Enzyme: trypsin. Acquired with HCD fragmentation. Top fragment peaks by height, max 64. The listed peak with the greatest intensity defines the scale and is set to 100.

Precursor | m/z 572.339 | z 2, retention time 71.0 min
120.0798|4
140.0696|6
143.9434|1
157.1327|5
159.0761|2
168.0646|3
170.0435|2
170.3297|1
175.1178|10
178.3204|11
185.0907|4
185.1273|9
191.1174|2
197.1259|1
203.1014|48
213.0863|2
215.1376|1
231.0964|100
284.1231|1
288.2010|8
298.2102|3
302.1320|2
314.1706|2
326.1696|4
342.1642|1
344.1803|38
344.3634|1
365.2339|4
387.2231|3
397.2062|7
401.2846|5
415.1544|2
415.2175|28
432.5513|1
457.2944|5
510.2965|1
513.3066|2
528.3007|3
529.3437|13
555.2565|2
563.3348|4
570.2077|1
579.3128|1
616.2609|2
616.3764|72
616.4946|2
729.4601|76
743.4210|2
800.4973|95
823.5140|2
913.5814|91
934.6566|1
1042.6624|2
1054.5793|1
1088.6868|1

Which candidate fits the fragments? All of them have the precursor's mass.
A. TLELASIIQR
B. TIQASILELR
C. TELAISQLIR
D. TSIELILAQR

The answer is C. Number of matched b and y ions: 7 for A, 3 for B, 14 for C and 1 for D.

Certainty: 0.99
Annotated peaks:
175.1178  y1
288.2010  y2
401.2846  y3
529.3437  y4
616.3764  y5
729.4601  y6
365.2339  y6^2
800.4973  y7
913.5814  y8
457.2944  y8^2
231.0964  b2
344.1803  b3
415.2175  b4
528.3007  b5
513.3066  y9-17^2
213.0863  b2-18
326.1696  b3-18
397.2062  b4-18
510.2965  b5-18
203.1014  a2
387.2231  a4
563.3348  prec-18^2
157.1327  LA-28 internal
185.1273  LA internal
298.2102  LAI internal
314.1706  ELA internal